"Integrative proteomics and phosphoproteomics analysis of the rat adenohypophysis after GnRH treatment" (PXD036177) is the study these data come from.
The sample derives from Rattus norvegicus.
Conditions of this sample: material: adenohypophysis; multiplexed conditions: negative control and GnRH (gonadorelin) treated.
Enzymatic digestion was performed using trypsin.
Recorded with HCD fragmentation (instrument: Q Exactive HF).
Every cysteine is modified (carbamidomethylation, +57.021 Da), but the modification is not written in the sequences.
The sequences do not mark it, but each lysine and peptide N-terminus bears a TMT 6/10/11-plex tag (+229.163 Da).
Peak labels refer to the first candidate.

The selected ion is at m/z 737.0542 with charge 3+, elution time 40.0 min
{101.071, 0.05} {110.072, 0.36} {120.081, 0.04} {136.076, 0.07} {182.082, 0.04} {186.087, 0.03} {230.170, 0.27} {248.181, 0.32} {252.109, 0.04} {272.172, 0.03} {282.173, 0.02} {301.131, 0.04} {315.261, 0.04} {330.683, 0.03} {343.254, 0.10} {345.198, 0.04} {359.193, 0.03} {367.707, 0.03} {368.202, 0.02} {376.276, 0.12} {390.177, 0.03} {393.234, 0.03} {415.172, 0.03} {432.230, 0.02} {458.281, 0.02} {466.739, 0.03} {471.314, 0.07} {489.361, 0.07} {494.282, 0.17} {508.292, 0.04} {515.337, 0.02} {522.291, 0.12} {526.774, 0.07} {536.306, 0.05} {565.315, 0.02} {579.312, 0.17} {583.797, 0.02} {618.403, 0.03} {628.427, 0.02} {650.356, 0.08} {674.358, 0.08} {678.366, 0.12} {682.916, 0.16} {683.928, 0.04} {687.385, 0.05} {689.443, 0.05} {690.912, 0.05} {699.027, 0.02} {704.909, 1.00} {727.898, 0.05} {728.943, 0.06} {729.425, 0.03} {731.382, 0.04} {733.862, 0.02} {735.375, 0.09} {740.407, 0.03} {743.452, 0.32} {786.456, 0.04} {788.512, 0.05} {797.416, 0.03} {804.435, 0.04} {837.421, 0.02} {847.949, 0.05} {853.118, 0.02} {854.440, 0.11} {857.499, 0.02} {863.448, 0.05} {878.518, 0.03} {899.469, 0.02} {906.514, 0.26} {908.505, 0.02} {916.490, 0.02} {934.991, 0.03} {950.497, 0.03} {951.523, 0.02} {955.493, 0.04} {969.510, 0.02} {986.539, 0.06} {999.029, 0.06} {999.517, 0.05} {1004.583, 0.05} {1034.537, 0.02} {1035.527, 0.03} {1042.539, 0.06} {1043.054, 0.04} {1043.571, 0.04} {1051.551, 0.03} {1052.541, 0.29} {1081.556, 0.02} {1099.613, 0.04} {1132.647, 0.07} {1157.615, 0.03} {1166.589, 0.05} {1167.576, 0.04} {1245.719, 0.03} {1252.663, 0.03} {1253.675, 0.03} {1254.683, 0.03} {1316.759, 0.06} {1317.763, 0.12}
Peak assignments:
y1 +K: 376.276
y2 +C: 536.306
y3 +N: 650.356
y4 +F: 797.416
y5 +G: 854.440
y6 +T: 955.493
y7 +P: 1052.541
y7++: 526.774
y8 +N: 1166.589
y8++: 583.797
y10++ +YH: 733.862
b1 +L: 343.254
b3 +TA: 515.337
b4 +L: 628.427
b5 +D: 743.452
b6 +Y: 906.514
b7 +H: 1043.571
b7++: 522.291
b8 +N: 1157.615
b8++: 579.312
b9 +P: 1254.683
b10++ +T: 678.366
b13++ +GFN: 837.421
y7-H2O: 1034.537
y7-NH3: 1035.527
a1: 315.261
a6: 878.518
precursor-NH3+++: 731.382
internal YHN: 415.172
H immonium: 110.072
F immonium: 120.081
Y immonium: 136.076
tag ion: 230.170
Sequence: LTALDYHNPTGFNCK
P(correct): 99%
Other candidates: none in contention
Modifications: only the fixed ones
Elemental formula: C93[13C]8H155N23[15N]2O28S
Precursor error: +0.2 ppm
Intensity explained: 42%
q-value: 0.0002
Observed mass: 2208.141 Da
Stretches of unproven order: T2-A3
Likely interfering peptide: LQSEVAELK [z=2] - b2 471.314, y2 489.361, y3 618.403, b4 687.385, y4 689.443, b5 786.456, y5 788.512, b6 857.499, b7 986.539, y7 1004.583, b8 1099.613, y8 1132.647